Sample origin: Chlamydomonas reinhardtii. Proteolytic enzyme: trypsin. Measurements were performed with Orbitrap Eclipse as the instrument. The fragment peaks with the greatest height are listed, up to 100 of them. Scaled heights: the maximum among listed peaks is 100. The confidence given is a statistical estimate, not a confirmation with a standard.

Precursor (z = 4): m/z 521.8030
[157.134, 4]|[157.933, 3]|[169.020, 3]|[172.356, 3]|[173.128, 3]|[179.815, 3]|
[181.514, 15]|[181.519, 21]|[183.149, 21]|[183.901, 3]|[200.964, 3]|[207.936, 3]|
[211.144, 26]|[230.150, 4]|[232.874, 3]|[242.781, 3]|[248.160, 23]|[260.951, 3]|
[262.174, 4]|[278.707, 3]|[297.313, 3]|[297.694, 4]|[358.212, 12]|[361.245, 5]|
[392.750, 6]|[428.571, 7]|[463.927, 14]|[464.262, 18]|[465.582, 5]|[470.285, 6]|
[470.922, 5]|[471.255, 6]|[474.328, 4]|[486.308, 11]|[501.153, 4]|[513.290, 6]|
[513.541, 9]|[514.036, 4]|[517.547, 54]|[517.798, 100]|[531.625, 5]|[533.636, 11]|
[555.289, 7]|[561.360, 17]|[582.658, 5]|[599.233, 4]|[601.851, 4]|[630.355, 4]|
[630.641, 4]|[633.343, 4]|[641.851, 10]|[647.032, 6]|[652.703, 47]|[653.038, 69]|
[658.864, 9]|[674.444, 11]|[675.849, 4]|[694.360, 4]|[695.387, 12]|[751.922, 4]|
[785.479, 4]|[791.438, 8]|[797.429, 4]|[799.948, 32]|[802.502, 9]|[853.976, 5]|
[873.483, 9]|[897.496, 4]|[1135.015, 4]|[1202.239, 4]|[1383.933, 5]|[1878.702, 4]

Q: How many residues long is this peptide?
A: Residue count: 18.

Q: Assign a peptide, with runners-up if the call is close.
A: KPLFPGKDYVHQLSLITK
Estimated confidence: 99%
Lower-ranked matches: n/a

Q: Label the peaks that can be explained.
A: 230.15 y2-H2O, 248.16 y2, 358.21 int PLF, 361.25 y3, 392.75 y7-H2O++, 470.29 y8++, 470.92 b12+++, 471.26 b12+++ isotope, 474.33 y4, 486.31 b4, 517.55 p-NH3++++, 517.80 p-NH3++++ isotope, 533.64 y14+++, 561.36 y5, 582.66 y15+++, 633.34 b11-NH3++, 641.85 b11++, 652.70 y17+++, 653.04 y17+++ isotope, 658.86 y11++, 674.44 y6, 785.48 y7-NH3, 791.44 y14-NH3++, 797.43 b14-NH3++, 799.95 y14++, 802.50 y7, 873.48 y15++

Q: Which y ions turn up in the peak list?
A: y2, y3, y4, y5, y6, y7, y8, y11, y14, y15 and y17.